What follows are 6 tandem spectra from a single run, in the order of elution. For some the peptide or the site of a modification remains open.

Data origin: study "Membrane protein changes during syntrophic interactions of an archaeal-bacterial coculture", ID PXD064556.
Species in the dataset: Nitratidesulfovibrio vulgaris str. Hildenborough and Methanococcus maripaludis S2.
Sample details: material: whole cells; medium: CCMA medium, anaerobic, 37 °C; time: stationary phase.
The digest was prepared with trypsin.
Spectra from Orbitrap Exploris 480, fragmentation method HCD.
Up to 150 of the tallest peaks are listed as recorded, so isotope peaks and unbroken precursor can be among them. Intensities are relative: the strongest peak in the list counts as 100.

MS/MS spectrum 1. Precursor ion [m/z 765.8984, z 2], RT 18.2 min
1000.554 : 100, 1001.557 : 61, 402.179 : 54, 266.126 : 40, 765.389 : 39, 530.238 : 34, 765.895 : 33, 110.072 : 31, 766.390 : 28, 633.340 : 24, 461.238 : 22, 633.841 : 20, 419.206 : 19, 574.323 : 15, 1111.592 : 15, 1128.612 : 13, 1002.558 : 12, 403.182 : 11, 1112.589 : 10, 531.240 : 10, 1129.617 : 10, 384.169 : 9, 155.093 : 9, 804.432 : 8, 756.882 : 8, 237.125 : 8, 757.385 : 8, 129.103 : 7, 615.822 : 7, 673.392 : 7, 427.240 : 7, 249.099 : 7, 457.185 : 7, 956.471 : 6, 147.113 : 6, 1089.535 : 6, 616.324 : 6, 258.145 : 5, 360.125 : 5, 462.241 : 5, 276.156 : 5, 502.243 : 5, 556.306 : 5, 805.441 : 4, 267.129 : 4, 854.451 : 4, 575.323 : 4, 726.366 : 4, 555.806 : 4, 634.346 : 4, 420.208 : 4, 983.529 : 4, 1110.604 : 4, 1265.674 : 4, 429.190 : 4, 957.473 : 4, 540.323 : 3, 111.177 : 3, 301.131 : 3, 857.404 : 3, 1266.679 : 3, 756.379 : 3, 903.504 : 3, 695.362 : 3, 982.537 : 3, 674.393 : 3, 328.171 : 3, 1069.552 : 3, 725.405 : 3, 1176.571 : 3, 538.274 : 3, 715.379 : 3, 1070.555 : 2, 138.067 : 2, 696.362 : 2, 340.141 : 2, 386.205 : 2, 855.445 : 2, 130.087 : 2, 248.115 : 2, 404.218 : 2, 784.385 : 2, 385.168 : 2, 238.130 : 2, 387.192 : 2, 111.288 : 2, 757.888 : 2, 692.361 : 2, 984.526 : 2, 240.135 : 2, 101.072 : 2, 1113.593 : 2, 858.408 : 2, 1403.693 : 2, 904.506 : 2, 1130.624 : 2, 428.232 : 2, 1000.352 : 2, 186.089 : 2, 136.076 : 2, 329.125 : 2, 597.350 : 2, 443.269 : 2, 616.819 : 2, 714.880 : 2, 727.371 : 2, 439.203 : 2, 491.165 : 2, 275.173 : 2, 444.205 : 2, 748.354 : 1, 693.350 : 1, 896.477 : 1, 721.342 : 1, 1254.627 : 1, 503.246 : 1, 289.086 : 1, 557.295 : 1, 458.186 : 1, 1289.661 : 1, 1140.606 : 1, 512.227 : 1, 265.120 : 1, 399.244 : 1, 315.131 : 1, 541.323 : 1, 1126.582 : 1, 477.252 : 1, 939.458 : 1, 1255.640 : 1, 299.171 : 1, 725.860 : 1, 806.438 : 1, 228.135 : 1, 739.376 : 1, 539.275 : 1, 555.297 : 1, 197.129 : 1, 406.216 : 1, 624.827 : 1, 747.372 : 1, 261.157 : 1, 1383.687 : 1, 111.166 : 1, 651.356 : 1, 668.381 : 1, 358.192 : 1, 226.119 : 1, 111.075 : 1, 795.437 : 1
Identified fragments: 147.11 y_1, 276.16 y_2, 404.22 y_3, 461.24 y_4, 574.32 y_5, 673.39 y_6, 804.43 y_7, 903.50 y_8, 1000.55 y_9, 1128.61 y_10, 1265.67 y_11, 633.34 y_11^2+, 714.88 y_12^2+, 265.12 b_2, 402.18 b_3, 530.24 b_4, 726.37 b_6, 857.40 b_7, 956.47 b_8, 1069.55 b_9, 1126.58 b_10, 1254.63 b_11, 1383.69 b_12, 129.10 y_1-18, 130.09 y_1-17, 258.15 y_2-18, 386.21 y_3-18, 387.19 y_3-17, 556.31 y_5-18, 557.30 y_5-17, 982.54 y_9-18, 983.53 y_9-17, 1110.60 y_10-18, 1111.59 y_10-17, 555.81 y_10-18^2+, 624.83 y_11-17^2+, 384.17 b_3-18, 512.23 b_4-18, 237.13 a_2, 502.24 a_4, 756.88 precursor-17^2+, 186.09 internal GQ, 197.13 internal PV, 226.12 internal QP, 238.13 internal HQ-28, 266.13 internal HQ, 299.17 internal IGQ, 301.13 internal YH, 315.13 internal GQE, 328.17 internal PVM, 427.24 internal PVMV, 429.19 internal YHQ, 443.27 internal VMVI, 540.32 internal PVMVI, 101.07 Imm-Q, 110.07 Imm-H, 136.08 Imm-Y, 111.08 Imm-H 13C, 267.13 internal HQ 13C, 385.17 b_3-18 13C, 403.18 b_3 13C, 462.24 y_4 13C, 503.25 a_4 13C, 531.24 b_4 13C, 541.32 internal PVMVI 13C, 575.32 y_5 13C, 633.84 y_11^2+ 13C, 634.35 y_11^2+ 13C2, 674.39 y_6 13C, 715.38 y_12^2+ 13C, 727.37 b_6 13C, 757.39 precursor-17^2+ 13C, 757.89 precursor-17^2+ 13C2, 805.44 y_7 13C, 806.44 y_7 13C2, 858.41 b_7 13C, 904.51 y_8 13C, 957.47 b_8 13C, 984.53 y_9-17 13C, 1001.56 y_9 13C, 1002.56 y_9 13C2, 1070.56 b_9 13C, 1112.59 y_10-17 13C, 1113.59 y_10-17 13C2, 1129.62 y_10 13C, 1130.62 y_10 13C2, 1255.64 b_11 13C, 1266.68 y_11 13C
Plausible peptides: {"TYHQPVMVIGQEK as its M+1 isotope": "confident, 99%"}
Mods: none
Matched intensity: 73%
Backbone bonds with an ion: 12 of 12
Protein: Acetyl-coenzyme A carboxylase carboxyl transferase subunits beta/alpha (DVU_2225, Q729X2)
Residues: 130-142

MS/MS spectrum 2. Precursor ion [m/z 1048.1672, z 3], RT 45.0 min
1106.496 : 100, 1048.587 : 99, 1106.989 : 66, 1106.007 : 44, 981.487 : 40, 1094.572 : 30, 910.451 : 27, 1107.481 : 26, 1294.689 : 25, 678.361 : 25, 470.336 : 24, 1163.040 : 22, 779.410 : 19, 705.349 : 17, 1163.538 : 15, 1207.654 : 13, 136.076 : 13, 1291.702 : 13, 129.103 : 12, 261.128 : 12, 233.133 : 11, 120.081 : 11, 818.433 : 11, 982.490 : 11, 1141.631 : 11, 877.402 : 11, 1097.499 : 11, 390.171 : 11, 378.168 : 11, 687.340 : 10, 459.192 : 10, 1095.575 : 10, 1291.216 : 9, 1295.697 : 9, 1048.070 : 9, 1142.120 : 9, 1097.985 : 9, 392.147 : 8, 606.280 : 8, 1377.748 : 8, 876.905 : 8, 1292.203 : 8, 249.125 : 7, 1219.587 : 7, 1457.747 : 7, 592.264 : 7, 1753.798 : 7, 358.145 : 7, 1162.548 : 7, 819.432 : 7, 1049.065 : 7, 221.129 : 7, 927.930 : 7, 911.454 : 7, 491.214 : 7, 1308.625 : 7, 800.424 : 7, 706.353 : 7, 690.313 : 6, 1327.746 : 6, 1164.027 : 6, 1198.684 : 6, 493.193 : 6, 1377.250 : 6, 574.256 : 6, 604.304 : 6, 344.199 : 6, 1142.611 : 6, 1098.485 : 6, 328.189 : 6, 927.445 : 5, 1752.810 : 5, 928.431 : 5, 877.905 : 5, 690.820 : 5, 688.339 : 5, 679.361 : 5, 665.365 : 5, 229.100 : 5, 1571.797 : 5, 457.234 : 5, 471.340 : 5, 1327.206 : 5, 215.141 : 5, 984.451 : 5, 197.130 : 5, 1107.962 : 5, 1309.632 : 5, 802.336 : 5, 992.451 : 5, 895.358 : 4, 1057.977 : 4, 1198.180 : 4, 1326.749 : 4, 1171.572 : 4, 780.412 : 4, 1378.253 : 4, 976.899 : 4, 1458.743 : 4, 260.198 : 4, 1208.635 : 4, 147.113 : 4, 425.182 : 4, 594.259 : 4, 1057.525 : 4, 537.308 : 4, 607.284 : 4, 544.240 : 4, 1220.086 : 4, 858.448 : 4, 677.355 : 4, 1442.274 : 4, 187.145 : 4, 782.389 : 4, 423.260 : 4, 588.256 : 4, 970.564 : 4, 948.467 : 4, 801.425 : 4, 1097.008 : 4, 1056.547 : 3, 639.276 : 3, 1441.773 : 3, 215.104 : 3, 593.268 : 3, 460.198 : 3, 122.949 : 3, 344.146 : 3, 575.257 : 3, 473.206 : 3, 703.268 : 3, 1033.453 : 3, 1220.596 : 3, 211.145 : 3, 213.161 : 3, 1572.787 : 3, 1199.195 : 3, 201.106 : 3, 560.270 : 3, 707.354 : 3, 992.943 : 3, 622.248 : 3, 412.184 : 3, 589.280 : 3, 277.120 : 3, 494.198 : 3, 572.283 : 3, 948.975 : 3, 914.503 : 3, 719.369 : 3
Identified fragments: -
Plausible peptides: no peptide assigned

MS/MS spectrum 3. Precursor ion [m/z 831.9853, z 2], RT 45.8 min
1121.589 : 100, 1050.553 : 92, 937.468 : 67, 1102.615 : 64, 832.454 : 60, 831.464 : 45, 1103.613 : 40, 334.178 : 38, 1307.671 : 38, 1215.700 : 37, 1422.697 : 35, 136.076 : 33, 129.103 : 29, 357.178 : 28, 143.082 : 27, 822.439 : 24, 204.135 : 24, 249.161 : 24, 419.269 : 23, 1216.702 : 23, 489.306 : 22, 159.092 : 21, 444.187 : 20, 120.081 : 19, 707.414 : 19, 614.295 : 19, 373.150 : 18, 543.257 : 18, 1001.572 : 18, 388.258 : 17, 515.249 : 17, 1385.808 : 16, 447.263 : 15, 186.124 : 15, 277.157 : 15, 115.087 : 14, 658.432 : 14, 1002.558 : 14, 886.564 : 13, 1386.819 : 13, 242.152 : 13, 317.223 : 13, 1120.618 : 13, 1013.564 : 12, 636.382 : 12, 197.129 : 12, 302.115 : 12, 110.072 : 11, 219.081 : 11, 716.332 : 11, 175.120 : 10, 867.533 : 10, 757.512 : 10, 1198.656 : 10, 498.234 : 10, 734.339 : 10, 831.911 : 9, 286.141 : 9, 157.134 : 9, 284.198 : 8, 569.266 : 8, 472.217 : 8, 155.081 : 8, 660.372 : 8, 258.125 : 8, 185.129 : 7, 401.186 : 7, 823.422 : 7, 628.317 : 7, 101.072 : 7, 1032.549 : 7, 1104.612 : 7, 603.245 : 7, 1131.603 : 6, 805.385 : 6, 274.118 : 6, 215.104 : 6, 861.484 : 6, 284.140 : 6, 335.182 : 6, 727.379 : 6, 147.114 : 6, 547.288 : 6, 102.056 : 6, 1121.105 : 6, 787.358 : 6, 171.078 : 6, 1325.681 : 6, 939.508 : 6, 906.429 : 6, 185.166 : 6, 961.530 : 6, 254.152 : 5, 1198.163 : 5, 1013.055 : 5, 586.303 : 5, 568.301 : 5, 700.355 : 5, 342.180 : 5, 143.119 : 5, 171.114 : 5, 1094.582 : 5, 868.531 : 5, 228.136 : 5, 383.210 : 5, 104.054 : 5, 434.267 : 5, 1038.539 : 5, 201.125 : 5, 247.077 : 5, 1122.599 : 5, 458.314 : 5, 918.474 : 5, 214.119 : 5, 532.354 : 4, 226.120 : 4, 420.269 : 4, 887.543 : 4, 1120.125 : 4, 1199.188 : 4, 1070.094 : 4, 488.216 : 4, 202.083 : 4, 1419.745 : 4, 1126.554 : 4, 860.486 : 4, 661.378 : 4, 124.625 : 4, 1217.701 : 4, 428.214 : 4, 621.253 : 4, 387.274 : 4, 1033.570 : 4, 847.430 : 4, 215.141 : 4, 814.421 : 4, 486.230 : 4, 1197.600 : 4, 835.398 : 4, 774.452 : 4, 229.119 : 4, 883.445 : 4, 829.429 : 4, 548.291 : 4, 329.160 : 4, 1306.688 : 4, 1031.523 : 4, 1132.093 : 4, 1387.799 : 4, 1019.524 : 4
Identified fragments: 175.12 y_1, 387.27 y_3, 458.31 y_4, 658.43 y_6, 1001.57 y_9, 1102.62 y_10, 1215.70 y_11, 1385.81 y_13, 277.16 b_2, 334.18 b_3, 447.26 b_4, 249.16 a_2, 419.27 a_4, 102.06 Imm-E, 136.08 Imm-Y, 335.18 b_3 13C, 420.27 a_4 13C, 1103.61 y_10 13C, 1104.61 y_10 13C2, 1216.70 y_11 13C, 1217.70 y_11 13C2, 1386.82 y_13 13C
Plausible peptides: {"YLGLITDEVSLALVR as its M+1 isotope": "confident, 99%"}
Mods: none
Matched intensity: 23%
Backbone bonds with an ion: 9 of 14
Protein: Transcriptional regulator, TetR family (DVU_2819, Q727N6)
Residues: 93-107

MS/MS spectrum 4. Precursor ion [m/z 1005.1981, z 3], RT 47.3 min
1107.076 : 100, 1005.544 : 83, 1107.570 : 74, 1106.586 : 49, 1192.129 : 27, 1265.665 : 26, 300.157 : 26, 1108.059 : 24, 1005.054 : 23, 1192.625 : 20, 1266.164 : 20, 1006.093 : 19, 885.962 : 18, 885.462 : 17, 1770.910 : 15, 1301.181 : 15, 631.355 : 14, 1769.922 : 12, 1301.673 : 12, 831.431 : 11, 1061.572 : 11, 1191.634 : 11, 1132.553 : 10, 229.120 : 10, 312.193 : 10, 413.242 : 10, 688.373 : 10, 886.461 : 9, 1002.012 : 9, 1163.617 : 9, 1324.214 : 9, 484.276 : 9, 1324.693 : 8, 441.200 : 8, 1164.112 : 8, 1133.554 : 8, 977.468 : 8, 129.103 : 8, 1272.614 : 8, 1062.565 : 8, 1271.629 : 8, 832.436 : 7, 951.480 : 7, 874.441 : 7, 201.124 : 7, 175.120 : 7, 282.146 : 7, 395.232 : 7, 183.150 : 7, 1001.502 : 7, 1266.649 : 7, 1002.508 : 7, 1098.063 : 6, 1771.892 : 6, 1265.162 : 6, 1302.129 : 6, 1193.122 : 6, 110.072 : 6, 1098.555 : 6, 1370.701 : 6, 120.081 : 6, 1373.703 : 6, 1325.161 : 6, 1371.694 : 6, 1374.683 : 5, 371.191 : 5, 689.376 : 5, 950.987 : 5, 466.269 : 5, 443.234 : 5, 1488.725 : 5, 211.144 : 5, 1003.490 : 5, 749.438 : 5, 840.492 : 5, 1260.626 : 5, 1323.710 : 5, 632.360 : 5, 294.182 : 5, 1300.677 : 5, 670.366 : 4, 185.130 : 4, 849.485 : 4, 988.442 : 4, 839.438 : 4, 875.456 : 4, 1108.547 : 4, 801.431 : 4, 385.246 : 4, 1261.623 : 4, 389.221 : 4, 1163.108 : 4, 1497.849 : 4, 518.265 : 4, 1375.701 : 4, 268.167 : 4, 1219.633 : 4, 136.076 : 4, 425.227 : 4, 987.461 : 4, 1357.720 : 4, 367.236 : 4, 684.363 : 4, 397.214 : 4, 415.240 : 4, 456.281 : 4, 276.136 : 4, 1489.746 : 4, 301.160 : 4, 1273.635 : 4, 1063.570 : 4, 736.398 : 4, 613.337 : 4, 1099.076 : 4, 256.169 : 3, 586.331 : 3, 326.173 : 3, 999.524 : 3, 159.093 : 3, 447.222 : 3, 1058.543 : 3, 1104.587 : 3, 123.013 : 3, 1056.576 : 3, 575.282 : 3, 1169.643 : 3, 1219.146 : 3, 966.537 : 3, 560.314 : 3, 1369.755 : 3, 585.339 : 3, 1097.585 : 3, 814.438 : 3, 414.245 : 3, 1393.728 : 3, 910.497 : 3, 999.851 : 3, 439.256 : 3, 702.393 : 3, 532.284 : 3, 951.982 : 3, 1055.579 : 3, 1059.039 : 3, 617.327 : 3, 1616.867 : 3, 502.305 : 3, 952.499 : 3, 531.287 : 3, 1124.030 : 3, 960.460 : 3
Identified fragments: 175.12 y_1, 560.31 y_5, 874.44 y_9, 1003.49 y_10, 1260.63 y_12, 1373.70 y_13, 1488.73 y_14, 801.43 y_15^2+, 1769.92 y_17, 885.46 y_17^2+, 950.99 y_18^2+, 1001.50 y_19^2+, 1106.59 y_21^2+, 1163.11 y_22^2+, 1265.16 y_24^2+, 1300.68 y_25^2+, 229.12 b_2, 300.16 b_3, 413.24 b_4, 484.28 b_5, 631.36 b_6, 688.37 b_7, 1191.63 b_23^2+, 1097.59 y_21-18^2+, 1098.06 y_21-17^2+, 282.15 b_3-18, 395.23 b_4-18, 466.27 b_5-18, 613.34 b_6-18, 670.37 b_7-18, 1061.57 b_20-17^2+, 201.12 a_2, 385.25 a_4, 456.28 a_5, 256.17 internal ALA, 268.17 internal GLP, 276.14 internal AFG, 294.18 internal PLT-18, 312.19 internal PLT, 389.22 internal LAFG, 443.23 internal PLTM, 120.08 Imm-F, 301.16 b_3 13C, 414.25 b_4 13C, 632.36 b_6 13C, 689.38 b_7 13C, 885.96 y_17^2+ 13C, 886.46 y_17^2+ 13C2, 951.48 y_18^2+ 13C, 951.98 y_18^2+ 13C2, 1002.01 y_19^2+ 13C, 1002.51 y_19^2+ 13C2, 1098.56 y_21-17^2+ 13C, 1163.62 y_22^2+ 13C, 1164.11 y_22^2+ 13C2, 1192.13 b_23^2+ 13C, 1192.63 b_23^2+ 13C2, 1193.12 b_23^2+ 13C3, 1261.62 y_12 13C, 1265.67 y_24^2+ 13C, 1266.16 y_24^2+ 13C2, 1301.18 y_25^2+ 13C, 1301.67 y_25^2+ 13C2
Plausible peptides: {"EVALAFGLPLTMPALDLKEEGADASNALR as its M+1 isotope": "confident, 99%"}
Mods: none
Matched intensity: 45%
Backbone bonds with an ion: 19 of 28
Protein: Phenylalanine--tRNA ligase beta subunit (pheT, Q728S0)
Residues: 178-206

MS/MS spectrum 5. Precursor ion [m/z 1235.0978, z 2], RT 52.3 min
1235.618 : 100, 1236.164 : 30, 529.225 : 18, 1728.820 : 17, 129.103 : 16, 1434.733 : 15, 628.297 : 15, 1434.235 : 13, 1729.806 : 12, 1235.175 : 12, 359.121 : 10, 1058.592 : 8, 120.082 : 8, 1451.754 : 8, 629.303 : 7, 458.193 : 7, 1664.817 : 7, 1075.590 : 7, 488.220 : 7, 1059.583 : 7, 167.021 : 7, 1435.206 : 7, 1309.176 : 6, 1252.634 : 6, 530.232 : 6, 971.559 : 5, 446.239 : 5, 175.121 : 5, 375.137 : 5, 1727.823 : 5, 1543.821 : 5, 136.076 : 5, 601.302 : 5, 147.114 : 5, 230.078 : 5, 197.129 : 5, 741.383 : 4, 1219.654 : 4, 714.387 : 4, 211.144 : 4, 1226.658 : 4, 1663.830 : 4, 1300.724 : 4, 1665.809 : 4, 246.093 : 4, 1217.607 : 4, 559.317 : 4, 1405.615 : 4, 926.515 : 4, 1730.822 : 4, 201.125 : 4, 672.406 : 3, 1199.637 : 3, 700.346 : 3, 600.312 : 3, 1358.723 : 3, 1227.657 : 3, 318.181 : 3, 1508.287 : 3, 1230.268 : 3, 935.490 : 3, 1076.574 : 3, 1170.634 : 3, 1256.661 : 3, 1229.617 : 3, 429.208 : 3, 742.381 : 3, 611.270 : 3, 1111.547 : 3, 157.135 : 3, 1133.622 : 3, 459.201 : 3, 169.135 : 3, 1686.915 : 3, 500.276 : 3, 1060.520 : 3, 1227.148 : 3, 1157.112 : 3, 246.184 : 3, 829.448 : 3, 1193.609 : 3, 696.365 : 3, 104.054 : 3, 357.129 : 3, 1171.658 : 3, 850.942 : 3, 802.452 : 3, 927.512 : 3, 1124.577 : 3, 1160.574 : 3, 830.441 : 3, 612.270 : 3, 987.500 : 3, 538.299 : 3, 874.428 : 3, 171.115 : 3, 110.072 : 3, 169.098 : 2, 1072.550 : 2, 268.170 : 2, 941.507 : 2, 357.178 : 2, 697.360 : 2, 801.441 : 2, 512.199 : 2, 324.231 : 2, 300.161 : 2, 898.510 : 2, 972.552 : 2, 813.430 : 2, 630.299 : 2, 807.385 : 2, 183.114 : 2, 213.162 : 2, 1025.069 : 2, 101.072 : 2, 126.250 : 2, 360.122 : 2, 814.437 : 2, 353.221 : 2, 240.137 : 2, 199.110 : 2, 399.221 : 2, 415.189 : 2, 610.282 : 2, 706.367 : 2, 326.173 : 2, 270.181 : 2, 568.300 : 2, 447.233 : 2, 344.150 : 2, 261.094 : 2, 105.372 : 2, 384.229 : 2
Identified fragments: 175.12 y_1, 1727.82 y_15, 230.08 b_2, 359.12 b_3, 458.19 b_4, 529.23 b_5, 628.30 b_6, 741.38 b_7, 706.37 y_6-18, 1111.55 y_20-17^2+, 512.20 b_5-17, 610.28 b_6-18, 611.27 b_6-17, 1133.62 b_11-18, 270.18 internal VAV, 324.23 internal IPL, 344.15 internal DEV, 104.05 Imm-M, 120.08 Imm-F, 360.12 b_3 13C, 459.20 b_4 13C, 530.23 b_5 13C, 612.27 b_6-17 13C, 629.30 b_6 13C, 742.38 b_7 13C, 1728.82 y_15 13C
Plausible peptides: {"NDEVAVIPLLSM[Oxidation]SDDELMAFSR as its M+1 isotope": "tentative, 40%", "NDEVAVIPLLSMSDDELM[Oxidation]AFSR as its M+1 isotope": "doubtful, 30%", "anything else": "doubtful, 30%"}
The fragments leave the site open.

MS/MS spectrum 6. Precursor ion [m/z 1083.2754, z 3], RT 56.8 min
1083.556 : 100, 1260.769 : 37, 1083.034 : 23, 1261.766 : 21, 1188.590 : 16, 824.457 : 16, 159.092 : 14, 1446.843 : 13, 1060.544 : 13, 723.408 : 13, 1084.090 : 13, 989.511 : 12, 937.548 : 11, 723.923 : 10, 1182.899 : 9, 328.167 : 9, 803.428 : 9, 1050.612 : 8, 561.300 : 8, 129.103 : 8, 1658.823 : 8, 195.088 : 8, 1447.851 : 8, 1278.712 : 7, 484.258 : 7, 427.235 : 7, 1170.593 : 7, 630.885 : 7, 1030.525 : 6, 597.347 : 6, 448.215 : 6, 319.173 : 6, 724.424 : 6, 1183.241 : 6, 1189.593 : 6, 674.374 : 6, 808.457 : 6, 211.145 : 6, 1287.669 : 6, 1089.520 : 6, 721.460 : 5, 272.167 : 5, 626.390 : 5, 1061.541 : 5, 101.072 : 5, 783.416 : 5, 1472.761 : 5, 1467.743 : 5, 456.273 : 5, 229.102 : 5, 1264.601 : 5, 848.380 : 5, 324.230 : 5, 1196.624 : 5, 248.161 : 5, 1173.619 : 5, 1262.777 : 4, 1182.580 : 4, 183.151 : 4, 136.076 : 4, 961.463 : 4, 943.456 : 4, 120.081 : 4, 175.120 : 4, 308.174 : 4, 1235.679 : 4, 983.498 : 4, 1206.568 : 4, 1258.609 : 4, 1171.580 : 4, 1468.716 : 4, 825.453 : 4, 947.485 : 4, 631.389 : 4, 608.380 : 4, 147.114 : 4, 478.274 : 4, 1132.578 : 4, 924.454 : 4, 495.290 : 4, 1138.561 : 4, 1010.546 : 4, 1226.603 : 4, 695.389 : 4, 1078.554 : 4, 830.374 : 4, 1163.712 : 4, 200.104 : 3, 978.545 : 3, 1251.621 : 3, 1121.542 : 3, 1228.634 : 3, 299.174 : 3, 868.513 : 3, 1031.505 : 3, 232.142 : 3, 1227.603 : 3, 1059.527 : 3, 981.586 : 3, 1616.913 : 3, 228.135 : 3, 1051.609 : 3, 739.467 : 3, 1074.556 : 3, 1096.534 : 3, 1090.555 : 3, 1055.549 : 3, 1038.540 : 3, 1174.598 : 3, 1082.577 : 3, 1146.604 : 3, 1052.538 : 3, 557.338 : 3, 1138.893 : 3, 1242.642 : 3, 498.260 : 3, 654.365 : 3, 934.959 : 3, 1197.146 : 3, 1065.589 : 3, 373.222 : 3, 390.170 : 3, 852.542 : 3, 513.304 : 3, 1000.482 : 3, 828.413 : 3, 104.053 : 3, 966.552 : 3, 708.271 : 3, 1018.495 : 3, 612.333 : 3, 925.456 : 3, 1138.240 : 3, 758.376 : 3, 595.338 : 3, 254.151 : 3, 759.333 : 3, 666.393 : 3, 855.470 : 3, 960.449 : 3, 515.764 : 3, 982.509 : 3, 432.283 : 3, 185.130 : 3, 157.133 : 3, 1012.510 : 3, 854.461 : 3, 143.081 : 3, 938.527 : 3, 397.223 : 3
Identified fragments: 147.11 y_1, 248.16 y_2, 432.28 y_4, 595.34 y_5, 666.39 y_6, 723.41 y_7, 824.46 y_8, 937.55 y_9, 1050.61 y_10, 1163.71 y_11, 1260.77 y_12, 630.89 y_12^2+, 1446.84 y_13, 723.92 y_13^2+, 848.38 b_9, 961.46 b_10, 1018.50 b_11, 1089.52 b_12, 1188.59 b_13, 129.10 y_1-18, 759.33 b_8-18, 830.37 b_9-18, 943.46 b_10-18, 1000.48 b_11-18, 1170.59 b_13-18, 228.14 a_3, 200.10 internal AGA, 299.17 internal GALG, 324.23 internal PIL, 390.17 internal PEY, 397.22 internal IWP, 104.05 Imm-M, 136.08 Imm-Y, 159.09 Imm-W, 631.39 y_12^2+ 13C, 724.42 y_13^2+ 13C, 1051.61 y_10 13C, 1189.59 b_13 13C, 1261.77 y_12 13C, 1262.78 y_12 13C2, 1447.85 y_13 13C
Plausible peptides: {"SAPEYTAGALGAVPM[Oxidation]VVGIWPILLTGAYAITK as its M+1 isotope": "leaning, 80%", "SAPEYTAGALGAVP[Oxidation]MVVGIWPILLTGAYAITK as its M+1 isotope": "doubtful, 10%"}
The fragments leave the site open.
Protein: Protein DVU_0535 (DVU_0535, P33389)
Residues: 255-286